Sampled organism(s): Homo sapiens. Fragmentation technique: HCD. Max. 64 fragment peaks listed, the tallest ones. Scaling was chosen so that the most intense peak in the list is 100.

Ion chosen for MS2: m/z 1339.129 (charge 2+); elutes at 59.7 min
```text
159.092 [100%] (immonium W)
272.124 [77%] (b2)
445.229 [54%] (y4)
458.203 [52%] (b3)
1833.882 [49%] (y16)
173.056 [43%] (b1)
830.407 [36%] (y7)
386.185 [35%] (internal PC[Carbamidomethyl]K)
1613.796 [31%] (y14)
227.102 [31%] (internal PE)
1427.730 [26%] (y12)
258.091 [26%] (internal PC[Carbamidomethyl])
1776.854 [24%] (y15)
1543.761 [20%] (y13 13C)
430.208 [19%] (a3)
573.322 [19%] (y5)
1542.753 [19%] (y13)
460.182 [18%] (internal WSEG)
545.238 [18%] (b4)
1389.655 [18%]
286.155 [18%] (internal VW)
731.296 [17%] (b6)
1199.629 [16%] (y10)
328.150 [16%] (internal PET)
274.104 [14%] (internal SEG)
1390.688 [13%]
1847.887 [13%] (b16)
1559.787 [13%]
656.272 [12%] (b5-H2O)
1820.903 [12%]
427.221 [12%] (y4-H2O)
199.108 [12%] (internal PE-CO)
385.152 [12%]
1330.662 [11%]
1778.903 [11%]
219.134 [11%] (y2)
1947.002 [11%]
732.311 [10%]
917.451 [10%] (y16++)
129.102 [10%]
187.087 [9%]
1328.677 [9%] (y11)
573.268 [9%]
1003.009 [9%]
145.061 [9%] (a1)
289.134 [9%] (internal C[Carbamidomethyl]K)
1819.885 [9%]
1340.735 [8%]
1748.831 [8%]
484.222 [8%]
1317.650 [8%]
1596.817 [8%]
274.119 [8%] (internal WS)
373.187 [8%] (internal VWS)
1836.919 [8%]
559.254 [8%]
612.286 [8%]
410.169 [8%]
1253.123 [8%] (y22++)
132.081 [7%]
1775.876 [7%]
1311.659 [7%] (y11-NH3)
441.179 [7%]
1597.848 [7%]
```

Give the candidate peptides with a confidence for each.
[Carbamyl]-EVWSEGLGYADVENRVPC[Carbamidomethyl]KPETV
Posterior probability: 0.99

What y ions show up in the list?
y2, y4, y5, y7, y10, y11, y12, y13, y14, y15, y16 and y22.

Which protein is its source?
Serine beta-lactamase-like protein LACTB, mitochondrial (LACTB, P83111), residues 137 to 159.